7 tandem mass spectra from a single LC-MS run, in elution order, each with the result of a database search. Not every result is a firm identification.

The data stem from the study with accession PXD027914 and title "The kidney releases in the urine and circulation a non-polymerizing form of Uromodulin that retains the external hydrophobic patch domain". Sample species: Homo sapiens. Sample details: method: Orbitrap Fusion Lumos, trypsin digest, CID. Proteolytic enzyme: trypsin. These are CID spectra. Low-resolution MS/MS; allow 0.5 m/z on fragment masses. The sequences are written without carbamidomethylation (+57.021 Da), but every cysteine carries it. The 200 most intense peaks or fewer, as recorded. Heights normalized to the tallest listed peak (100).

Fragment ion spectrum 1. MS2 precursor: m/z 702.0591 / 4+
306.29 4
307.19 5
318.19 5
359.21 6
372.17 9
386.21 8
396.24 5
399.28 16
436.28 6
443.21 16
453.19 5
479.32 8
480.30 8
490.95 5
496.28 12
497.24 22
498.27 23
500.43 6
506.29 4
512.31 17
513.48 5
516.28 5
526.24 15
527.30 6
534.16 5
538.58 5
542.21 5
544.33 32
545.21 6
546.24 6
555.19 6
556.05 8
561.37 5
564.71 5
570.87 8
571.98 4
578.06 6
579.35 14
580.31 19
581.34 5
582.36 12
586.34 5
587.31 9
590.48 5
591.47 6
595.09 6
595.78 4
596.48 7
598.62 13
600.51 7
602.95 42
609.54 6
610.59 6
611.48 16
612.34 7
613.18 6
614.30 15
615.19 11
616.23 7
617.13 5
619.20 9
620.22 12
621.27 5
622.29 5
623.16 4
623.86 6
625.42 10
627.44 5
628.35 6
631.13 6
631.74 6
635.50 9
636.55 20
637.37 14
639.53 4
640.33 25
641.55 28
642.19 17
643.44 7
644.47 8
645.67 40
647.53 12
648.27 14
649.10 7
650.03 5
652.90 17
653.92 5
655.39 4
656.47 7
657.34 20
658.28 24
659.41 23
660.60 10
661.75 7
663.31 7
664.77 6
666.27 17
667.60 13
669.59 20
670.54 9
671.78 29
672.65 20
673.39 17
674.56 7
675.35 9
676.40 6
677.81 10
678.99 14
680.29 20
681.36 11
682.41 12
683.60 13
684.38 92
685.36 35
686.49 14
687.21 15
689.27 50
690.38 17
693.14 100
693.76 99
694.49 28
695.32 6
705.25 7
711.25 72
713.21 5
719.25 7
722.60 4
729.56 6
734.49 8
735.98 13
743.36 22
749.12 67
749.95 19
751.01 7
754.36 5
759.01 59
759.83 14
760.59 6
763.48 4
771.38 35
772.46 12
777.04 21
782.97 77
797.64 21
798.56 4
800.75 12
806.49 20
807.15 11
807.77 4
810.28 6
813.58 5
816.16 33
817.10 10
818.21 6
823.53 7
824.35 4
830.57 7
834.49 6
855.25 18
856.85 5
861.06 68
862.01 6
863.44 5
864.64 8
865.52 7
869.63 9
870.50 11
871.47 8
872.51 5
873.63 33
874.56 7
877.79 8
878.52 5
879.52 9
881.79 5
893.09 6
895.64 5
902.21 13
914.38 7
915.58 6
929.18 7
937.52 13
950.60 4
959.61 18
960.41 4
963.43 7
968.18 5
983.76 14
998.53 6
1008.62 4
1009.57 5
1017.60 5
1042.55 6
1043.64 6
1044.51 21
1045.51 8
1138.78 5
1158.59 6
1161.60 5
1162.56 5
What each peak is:
y3 +SHR: 399.28
y4 +L: 512.31
y5 +V: 611.48
y6 +C: 771.38
y7 +V: 870.50
y8 +Q: 998.53
y13++: 759.01
y14++ +N: 816.16
y15++ +D: 873.63
y16++ +K: 937.52
y18+++ +PC: 711.25
y19+++ +N: 749.12
y20+++ +T: 782.97
y22+++ +YA: 861.06
b6: 675.35
b11++: 645.67
b3-NH3: 372.17
b4-NH3: 443.21
b6-H2O: 657.34
b12-H2O++: 693.76
y14+++ or b5-NH3: 544.33
y4 13C: 513.48
y5 13C: 612.34
y7 13C: 871.47
Ranking:
- QPYATNPCKDNN[+0.9840]GGCEQVCVLSHR, 0.75
- QPYATNPCKDN[+0.9840]NGGCEQVCVLSHR, 0.10
The doubt is over which residue is modified.

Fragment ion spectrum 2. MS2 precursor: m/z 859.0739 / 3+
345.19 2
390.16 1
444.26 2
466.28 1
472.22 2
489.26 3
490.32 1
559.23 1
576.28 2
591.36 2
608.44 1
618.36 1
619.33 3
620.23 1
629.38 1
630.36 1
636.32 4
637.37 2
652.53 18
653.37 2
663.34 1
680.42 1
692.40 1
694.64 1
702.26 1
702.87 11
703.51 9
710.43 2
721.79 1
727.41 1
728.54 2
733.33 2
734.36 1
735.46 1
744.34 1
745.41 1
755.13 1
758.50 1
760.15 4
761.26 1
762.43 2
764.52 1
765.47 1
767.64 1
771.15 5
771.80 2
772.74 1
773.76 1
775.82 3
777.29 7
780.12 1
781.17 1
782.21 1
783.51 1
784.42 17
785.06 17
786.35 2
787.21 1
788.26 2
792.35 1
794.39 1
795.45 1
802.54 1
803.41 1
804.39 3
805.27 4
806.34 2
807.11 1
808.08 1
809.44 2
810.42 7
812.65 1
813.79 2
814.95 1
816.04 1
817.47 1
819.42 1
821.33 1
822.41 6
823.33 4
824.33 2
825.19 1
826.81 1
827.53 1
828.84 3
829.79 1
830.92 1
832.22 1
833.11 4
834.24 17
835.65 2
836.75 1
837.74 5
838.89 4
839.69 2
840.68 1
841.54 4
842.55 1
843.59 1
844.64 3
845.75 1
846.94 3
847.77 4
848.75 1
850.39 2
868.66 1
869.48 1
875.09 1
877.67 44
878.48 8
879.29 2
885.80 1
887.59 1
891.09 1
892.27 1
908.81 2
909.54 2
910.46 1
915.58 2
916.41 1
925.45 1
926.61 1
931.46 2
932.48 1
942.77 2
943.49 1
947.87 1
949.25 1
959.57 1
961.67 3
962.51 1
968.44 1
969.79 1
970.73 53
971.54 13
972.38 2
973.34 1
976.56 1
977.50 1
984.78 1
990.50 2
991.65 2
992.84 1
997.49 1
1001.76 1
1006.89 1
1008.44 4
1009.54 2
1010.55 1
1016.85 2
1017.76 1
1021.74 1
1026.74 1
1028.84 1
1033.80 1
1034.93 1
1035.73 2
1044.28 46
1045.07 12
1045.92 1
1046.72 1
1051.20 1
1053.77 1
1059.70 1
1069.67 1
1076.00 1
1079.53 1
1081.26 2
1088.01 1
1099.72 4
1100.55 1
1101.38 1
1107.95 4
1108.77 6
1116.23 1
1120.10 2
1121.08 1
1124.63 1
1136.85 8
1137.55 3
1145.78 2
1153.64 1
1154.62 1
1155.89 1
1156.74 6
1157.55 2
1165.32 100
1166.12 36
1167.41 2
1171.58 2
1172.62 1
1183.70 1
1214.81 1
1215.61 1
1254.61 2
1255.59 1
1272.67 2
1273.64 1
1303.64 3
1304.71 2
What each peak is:
y11: 1303.64
y11++: 652.53
y12++ +T: 702.87
y13++ +Y: 784.42
y14++ +V: 834.24
y15++ +S: 877.67
y16++ +W: 970.73
y17++ +F: 1044.28
y19++ +GQ: 1136.85
y20++ +G: 1165.32
b5: 489.26
b6 +F: 636.32
b7 +W: 822.41
b8 +S: 909.54
b9 +V: 1008.44
b5-NH3: 472.22
b6-NH3: 619.33
b9-H2O: 990.50
b5 13C: 490.32
b6-NH3 13C: 620.23
b6 13C: 637.37
b7 13C: 823.33
b8 13C: 910.46
b9 13C: 1009.54
y11 13C: 1304.71
Ranking:
- FVGGQFWSVYTPCDTQNKDAVR, 0.99
Modifications: only the fixed ones
Peptide ends: one end was not made by the enzyme
Stretches of unproven order: F1-V2, G4-Q5, P12-R22

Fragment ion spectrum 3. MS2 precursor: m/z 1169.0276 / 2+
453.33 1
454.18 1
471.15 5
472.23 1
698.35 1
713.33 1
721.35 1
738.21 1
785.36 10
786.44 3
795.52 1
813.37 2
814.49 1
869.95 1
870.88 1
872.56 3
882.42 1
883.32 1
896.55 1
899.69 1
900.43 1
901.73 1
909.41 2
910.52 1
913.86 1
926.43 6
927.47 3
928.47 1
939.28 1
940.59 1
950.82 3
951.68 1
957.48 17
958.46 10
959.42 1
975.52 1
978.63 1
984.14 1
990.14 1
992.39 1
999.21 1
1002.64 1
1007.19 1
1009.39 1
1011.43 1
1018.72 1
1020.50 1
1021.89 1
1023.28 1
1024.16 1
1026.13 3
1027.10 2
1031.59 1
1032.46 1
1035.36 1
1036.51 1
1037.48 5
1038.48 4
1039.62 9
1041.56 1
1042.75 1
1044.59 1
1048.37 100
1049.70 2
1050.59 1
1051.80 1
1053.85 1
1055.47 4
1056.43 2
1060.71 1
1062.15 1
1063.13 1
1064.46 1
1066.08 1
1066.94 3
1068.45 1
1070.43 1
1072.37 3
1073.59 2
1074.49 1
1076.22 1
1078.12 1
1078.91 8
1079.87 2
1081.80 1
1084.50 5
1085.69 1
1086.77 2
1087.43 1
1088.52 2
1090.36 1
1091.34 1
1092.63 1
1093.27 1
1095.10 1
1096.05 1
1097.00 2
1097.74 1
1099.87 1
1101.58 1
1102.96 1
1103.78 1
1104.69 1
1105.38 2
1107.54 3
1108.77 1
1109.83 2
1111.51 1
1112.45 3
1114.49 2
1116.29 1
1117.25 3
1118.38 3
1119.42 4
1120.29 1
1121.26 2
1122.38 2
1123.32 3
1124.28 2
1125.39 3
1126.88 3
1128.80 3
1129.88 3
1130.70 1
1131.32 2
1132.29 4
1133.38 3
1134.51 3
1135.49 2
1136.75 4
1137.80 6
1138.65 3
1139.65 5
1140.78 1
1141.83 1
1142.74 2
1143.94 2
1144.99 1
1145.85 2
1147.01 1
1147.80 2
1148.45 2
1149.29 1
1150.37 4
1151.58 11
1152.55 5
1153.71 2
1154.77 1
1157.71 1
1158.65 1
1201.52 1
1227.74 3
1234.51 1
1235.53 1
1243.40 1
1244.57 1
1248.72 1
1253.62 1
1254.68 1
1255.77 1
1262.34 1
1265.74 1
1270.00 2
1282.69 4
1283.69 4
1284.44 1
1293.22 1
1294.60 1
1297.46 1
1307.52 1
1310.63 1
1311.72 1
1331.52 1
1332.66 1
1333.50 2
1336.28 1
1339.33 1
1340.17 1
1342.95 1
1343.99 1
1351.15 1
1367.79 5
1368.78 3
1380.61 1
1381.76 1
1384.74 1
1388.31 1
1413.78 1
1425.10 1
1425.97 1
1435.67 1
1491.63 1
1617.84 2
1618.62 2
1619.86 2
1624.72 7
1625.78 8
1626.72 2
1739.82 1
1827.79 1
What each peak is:
y6: 785.36
y8 +GD: 957.48
y9 +D: 1072.37
y11 +IP: 1282.69
y14 +PNM: 1624.72
y19++: 1048.37
b10-H2O: 1037.48
y10-H2O or b11-NH3: 1151.58
y6 13C: 786.44
y8 13C: 958.46
y11 13C: 1283.69
y14 13C: 1625.78
Ranking:
- EIPGNSDPNMIPDGDFNSYVR, 0.99
Modifications: none
Peptide ends: one end was not made by the enzyme
Stretches of unproven order: E1-I2, P3-D7, P8-M10, I11-P12, G14-D15, F16-R21

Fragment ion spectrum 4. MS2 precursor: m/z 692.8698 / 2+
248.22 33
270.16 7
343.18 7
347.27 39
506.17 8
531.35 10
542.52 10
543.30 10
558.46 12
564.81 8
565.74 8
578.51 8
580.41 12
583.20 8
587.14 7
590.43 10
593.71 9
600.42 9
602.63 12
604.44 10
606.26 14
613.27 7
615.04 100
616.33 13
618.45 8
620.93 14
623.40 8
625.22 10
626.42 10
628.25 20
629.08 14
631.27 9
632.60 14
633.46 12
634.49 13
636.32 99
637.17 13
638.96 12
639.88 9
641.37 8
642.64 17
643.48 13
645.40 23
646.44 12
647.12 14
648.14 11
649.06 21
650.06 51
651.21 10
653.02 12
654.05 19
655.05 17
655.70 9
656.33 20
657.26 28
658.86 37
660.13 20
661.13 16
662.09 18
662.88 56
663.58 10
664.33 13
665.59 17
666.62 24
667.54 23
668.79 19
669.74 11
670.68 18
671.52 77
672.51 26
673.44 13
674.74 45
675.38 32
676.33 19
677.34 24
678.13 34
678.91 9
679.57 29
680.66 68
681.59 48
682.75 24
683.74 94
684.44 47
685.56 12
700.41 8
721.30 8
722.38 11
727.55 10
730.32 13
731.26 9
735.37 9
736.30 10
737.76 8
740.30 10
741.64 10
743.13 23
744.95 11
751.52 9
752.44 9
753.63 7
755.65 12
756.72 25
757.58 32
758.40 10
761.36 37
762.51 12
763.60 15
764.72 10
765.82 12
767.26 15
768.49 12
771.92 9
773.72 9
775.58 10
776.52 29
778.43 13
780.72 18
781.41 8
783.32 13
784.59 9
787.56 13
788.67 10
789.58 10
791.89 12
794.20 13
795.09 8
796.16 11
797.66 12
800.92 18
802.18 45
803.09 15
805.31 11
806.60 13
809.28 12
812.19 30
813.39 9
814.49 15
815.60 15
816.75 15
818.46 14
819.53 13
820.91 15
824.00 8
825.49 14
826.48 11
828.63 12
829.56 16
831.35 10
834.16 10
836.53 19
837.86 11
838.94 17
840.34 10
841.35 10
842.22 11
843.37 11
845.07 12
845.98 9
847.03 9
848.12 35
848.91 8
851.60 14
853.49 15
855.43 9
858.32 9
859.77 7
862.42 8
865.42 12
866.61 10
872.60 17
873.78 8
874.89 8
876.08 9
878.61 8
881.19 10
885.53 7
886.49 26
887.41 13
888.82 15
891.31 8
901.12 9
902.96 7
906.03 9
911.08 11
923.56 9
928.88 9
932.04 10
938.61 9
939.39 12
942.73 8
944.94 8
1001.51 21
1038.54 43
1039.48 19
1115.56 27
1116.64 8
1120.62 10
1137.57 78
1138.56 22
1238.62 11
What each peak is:
y2 +TK: 248.22
y3 +V: 347.27
y7: 757.58
y8 +E: 886.49
y9 +D: 1001.51
y10 +N: 1115.56
y11++ +L: 615.04
b2 +[+43.0058]-LL: 270.16
b5 +NDE: 628.25
b7 +DP: 840.34
b8 +V: 939.39
b9 +V: 1038.54
b10 +V: 1137.57
b11 +T: 1238.62
b10-NH3: 1120.62
parent-H2O++: 683.74
y7 13C: 758.40
y8 13C: 887.41
b9 13C: 1039.48
y10 13C: 1116.64
b10 13C: 1138.56
Ranking:
- [+43.0058]-LLNDEDPVVVTK, 0.85
Modifications: carbamylation on the N-terminus
Stretches of unproven order: D6-P7

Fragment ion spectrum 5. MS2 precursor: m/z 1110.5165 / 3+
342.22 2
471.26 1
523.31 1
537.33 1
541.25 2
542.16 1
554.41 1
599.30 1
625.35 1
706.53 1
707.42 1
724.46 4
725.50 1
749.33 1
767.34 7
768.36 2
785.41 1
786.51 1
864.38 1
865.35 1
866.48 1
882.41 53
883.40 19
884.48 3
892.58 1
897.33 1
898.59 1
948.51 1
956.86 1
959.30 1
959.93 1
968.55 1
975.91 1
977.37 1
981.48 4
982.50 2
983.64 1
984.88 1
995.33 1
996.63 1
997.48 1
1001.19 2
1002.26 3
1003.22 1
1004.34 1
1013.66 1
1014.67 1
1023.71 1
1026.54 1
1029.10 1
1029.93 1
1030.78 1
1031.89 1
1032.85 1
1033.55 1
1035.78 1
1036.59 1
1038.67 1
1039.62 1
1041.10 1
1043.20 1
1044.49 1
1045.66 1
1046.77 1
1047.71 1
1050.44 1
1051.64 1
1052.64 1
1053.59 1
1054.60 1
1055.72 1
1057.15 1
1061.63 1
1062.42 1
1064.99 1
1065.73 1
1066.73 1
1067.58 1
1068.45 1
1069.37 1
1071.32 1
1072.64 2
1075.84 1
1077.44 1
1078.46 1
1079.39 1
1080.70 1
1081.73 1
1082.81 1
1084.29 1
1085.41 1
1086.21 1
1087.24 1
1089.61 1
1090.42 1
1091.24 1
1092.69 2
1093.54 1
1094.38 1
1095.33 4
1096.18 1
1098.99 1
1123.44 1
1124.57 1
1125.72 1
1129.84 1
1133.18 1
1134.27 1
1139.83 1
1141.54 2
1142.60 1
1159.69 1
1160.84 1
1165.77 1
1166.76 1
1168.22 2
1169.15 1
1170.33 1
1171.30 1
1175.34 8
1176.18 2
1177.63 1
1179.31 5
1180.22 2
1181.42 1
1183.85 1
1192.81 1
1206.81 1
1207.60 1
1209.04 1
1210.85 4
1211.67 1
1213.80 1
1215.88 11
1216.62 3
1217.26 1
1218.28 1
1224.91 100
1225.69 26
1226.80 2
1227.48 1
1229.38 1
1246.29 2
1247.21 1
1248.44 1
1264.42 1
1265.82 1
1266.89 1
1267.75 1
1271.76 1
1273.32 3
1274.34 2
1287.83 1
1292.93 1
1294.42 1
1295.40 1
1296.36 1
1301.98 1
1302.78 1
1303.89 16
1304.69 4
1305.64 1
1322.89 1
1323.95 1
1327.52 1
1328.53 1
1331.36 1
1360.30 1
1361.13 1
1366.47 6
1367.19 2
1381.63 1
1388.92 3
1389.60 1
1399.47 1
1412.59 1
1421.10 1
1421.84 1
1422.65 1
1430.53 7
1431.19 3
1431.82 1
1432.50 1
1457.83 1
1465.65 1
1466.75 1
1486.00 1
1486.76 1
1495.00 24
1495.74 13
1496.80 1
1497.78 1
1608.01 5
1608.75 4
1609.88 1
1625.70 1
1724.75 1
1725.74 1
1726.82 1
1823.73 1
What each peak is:
y8: 882.41
y9 +V: 981.48
y23++: 1303.89
y25++ +GI: 1388.92
b8: 724.46
b19++: 1002.26
b21++ +GE: 1095.33
b22++ +C: 1175.34
b23++ +V: 1224.91
b24++ +P: 1273.32
b26++ +GE: 1366.47
b27++ +Q: 1430.53
b28++ +E: 1495.00
b30++ +PE: 1608.01
y7-H2O: 767.34
b15-H2O: 1495.74
b23-H2O++: 1215.88
b8 13C: 725.50
y7-H2O 13C: 768.36
y8 13C: 883.40
y9 13C: 982.50
b15-H2O 13C: 1496.80
Ranking:
- VVAQGVGIPEDSIFTM[+15.9949]ADRGECVPGEQEPEP, 0.80
- VVAQGVGIP[+15.9949]EDSIFTMADRGECVPGEQEPEP, 0.05
The doubt is over which residue is modified.

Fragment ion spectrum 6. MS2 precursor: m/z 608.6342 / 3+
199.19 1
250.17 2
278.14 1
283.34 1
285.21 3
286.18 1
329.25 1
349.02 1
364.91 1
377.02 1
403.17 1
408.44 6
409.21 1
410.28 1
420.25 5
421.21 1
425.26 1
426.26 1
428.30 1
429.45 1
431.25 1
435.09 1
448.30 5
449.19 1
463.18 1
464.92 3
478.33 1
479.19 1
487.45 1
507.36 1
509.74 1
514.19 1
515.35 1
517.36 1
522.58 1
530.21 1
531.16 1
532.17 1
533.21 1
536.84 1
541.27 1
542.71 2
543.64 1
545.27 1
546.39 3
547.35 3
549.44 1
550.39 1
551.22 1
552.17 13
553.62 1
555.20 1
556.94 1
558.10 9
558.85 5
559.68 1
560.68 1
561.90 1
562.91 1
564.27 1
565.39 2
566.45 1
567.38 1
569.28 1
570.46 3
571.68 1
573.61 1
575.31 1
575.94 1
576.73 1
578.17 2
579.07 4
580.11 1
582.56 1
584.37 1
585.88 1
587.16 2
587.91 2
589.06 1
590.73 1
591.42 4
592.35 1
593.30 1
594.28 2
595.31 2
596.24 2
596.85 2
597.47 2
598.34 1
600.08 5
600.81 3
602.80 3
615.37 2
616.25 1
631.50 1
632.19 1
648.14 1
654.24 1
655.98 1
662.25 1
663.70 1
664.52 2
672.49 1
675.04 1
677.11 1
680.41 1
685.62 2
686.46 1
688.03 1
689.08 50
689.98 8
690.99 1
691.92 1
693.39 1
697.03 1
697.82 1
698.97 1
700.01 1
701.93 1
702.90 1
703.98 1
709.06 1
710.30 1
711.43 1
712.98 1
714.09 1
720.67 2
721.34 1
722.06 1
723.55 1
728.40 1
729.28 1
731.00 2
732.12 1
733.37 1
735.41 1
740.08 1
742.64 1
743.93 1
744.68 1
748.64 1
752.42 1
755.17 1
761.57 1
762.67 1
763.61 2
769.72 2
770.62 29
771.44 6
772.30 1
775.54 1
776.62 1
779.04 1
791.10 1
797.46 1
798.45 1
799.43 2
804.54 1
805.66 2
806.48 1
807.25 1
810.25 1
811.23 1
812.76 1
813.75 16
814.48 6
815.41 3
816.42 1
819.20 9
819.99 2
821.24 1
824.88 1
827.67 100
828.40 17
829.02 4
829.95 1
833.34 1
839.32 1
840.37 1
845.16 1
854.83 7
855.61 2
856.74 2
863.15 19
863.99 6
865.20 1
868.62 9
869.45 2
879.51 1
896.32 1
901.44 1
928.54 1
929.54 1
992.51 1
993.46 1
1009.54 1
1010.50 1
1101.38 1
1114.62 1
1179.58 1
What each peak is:
y5: 565.39
y7++ +SY: 408.44
y8++ +I: 464.92
y9++ +W: 558.10
y10++ +D: 615.37
y11++ +F: 689.08
y12++ +Y: 770.62
y13++ +N: 827.67
y13+++: 552.17
y14++ +A: 863.15
b3 +VAN: 285.21
b4 +Y: 448.30
b5 +F: 595.31
y5-H2O: 547.35
y13-NH3++: 819.20
a4: 420.25
parent-H2O+++: 602.80
b4 13C: 449.19
y5 13C: 566.45
Ranking:
- VANYFDWISYHVGRP, 0.99
Modifications: none
Peptide ends: one end was not made by the enzyme
Stretches of unproven order: S9-Y10, H11-P15

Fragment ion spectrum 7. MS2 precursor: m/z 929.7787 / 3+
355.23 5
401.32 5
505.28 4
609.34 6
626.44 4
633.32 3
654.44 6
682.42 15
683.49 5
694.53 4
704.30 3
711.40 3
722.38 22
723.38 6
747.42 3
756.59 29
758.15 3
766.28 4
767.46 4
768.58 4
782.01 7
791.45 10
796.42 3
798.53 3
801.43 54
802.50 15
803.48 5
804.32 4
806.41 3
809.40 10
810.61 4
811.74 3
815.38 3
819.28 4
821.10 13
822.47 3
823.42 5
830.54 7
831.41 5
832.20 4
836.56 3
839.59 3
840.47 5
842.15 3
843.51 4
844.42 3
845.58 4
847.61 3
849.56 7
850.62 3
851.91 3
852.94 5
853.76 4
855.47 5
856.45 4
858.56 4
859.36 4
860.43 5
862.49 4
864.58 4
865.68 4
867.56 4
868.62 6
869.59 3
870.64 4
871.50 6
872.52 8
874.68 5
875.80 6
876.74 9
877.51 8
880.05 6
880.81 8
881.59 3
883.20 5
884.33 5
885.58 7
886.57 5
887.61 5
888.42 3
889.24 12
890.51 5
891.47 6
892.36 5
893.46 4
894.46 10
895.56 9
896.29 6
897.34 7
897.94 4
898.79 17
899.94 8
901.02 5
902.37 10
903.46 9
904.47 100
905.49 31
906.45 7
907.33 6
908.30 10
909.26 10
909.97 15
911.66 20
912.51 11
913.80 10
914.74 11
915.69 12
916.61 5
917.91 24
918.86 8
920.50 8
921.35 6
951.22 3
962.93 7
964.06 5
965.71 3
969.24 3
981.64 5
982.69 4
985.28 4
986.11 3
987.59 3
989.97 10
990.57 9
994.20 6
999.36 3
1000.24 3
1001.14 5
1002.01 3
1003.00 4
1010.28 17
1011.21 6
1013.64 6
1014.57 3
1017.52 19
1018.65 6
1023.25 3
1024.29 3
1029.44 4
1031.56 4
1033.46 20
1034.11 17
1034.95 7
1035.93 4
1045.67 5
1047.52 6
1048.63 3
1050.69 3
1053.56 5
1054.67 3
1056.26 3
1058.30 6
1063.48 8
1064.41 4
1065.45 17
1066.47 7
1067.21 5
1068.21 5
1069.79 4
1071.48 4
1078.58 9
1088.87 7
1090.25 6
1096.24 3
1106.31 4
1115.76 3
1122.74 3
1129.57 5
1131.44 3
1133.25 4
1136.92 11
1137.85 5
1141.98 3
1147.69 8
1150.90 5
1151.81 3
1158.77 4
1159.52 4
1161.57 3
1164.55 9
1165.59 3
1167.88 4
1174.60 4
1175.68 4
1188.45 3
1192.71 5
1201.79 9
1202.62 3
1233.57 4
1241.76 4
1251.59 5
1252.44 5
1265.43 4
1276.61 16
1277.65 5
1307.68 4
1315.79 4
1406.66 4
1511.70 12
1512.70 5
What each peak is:
y4: 505.28
y5 +Q: 633.32
y7 +PA: 801.43
y9 +SE: 1017.52
y10 +F: 1164.55
y11 +S: 1251.59
y13 +PY: 1511.70
y13++: 756.59
y14++ +E: 821.10
y17++ +LPQ: 989.97
b5: 609.34
b6 +L: 722.38
b7 +S: 809.40
b10 +LPQ: 1147.69
b11 +E: 1276.61
b7-H2O: 791.45
b8-H2O: 904.47
a8: 894.46
y18++ or b18-H2O++: 1033.46
b6 13C: 723.38
y7 13C: 802.50
b8-H2O 13C: 905.49
y9 13C: 1018.65
y10 13C: 1165.59
y11 13C: 1252.44
b11 13C: 1277.65
y13 13C: 1512.70
Ranking:
- [+43.0058]-NHNSLLSLPQEPYSFSEPAQQAMR, 0.30